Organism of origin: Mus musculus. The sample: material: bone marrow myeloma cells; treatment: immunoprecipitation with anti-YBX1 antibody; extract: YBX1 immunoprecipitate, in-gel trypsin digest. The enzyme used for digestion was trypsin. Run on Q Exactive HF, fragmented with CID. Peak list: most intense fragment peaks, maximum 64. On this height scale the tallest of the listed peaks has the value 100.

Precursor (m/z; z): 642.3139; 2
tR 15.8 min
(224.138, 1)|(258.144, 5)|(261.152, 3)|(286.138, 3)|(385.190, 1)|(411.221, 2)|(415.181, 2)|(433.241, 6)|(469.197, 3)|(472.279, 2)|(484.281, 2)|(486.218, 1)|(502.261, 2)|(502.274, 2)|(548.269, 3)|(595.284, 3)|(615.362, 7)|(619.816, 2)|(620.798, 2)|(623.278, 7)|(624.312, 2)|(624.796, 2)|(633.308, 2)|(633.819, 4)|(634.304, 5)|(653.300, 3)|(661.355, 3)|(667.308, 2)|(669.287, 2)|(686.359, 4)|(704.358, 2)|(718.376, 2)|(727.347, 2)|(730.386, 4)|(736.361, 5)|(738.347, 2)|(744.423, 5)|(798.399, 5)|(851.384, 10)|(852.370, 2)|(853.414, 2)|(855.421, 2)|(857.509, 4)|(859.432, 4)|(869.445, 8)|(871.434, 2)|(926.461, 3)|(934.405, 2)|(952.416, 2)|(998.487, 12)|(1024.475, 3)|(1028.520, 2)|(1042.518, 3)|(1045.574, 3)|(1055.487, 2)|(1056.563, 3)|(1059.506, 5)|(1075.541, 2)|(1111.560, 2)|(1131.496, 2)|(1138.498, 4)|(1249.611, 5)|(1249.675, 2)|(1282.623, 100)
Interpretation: [+57.0215]-DLEAHIDTANK
Posterior probability: 65%
Other candidates: D[+57.0215]LEAHIDTANK (confidence 20%)
Organism: Mus musculus | Observed mass: 1282.613 Da
Ion assignments, assuming the first: a2 (258.144) | y2 (261.152) | b2 (286.138) | b3 (415.181) | y4 (433.241) | b4 (486.218) | y5 (548.269) | a5 (595.284) | b5 (623.278) | precursor-H2O++ (633.308) | y6 (661.355) | b6 (736.361) | y7 (798.399) | b7 (851.384) | y8 (869.445) | y9 (998.487) | y10 (1111.560)